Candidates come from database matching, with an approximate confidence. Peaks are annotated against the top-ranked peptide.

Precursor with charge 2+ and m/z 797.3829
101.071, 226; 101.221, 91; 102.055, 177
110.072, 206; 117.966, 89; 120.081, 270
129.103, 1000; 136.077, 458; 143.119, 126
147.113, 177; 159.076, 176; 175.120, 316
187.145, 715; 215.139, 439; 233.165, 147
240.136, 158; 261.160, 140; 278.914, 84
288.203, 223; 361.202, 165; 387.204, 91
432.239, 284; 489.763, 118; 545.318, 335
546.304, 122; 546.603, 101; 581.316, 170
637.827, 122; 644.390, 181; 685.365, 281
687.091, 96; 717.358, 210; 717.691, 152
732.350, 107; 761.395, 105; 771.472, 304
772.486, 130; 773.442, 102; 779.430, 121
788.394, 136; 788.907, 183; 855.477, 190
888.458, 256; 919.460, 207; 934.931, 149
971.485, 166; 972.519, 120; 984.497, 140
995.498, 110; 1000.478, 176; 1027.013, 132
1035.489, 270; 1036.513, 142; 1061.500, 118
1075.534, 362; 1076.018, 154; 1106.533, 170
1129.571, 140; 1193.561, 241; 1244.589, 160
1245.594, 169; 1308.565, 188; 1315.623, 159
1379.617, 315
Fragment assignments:
102.055,Imm-E
175.120,y1
187.145,a2
215.139,b2
361.202,y2
432.239,y3
545.318,y4
644.390,y5
773.442,y6
888.458,y7
1035.489,y8
1106.533,y9
1129.571,y10-CH4SO
1193.561,y10
1244.589,y11-CH4SO
1245.594,y11-CH4SO 13C
1308.565,y11
1315.623,y12-CH4SO
1379.617,y12
Possible sequences:
#1 TLADSAM[Oxidation]DEVIAWR | strong
Formula: C68H108N18O24S; Calculated mass: 1592.7505 Da; Precursor error: +0.5 ppm; Matched intensity: 37%; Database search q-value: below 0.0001; Source protein: N-acyl-L-amino acid amidohydrolase (DEACI_0801, A0A8S0X6S2); Order not fixed by the main ion series: T1-L2

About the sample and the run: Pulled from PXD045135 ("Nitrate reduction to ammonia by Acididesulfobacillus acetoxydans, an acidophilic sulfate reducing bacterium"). The biological source of the sample is Acididesulfobacillus acetoxydans. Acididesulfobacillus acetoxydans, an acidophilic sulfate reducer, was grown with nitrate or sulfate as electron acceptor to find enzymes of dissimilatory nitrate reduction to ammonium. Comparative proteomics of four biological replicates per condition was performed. Cells sonicated, proteins reduced, alkylated, captured by protein aggregation capture, trypsin digested, C8 cleanup; nanoLC EASY-nLC1000 C18 50 min gradient, Orbitrap Exploris 480 DDA, MaxQuant LFQ. Recorded for this sample: strain: DSM 29876; material: cells; medium: anoxic basal medium with glycerol and yeast extract; time: mid-exponential phase; treatment: nitrate as electron acceptor (20 mM nitrate). The proteins underwent trypsin digestion. Instrument = Orbitrap Exploris 480; fragmentation = HCD.